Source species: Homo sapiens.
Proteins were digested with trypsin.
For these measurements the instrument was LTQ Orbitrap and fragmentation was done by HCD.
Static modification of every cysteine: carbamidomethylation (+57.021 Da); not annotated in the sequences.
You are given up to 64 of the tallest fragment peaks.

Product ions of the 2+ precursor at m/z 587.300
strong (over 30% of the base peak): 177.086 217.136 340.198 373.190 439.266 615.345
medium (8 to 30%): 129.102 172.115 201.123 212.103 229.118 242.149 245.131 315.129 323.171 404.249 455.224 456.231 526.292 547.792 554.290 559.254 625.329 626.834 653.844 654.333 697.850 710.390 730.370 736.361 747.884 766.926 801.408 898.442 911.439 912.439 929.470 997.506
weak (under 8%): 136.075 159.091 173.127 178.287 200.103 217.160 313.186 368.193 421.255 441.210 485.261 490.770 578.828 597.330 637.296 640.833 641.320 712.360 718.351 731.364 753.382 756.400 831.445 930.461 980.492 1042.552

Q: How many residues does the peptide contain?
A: 11 residues.

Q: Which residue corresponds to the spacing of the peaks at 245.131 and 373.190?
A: Gap of 128.059 observed, consistent with residue mass 128.059 for glutamine (Q).

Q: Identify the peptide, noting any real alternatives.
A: MLQADPNKVSA [99%]

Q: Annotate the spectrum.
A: y(2) (177.086) | int. QA (200.103) | int. PN (212.103) | a(2) (217.136) | int. LQ (242.149) | b(2) (245.131) | int. LQA (313.186) | int. QAD (315.129) | int. PNK (340.198) | b(3) (373.190) | y(4) (404.249) | int. PNKV (439.266) | b(8)-NH3 2+ (441.210) | int. DPNK (455.224) | y(9)-H2O 2+ (456.231) | b(5) (559.254) | y(6)-H2O (597.330) | y(6) (615.345) | y(7)-H2O (712.360) | y(7) (730.370) | y(8) (801.408) | b(8) (898.442) | y(9)-NH3 (912.439) | y(9) (929.470) | b(9)-NH3 (980.492) | b(9) (997.506) | y(10) (1042.552)

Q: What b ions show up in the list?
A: b2, b3, b5, b8 and b9.

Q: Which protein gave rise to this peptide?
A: RNA-splicing ligase RtcB homolog (RTCB, Q9Y3I0), residues 199 to 209.

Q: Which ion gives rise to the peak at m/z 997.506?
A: What appears at m/z 997.506 is b(9), namely the first 9 residues (MLQADPNKV), charge 1+.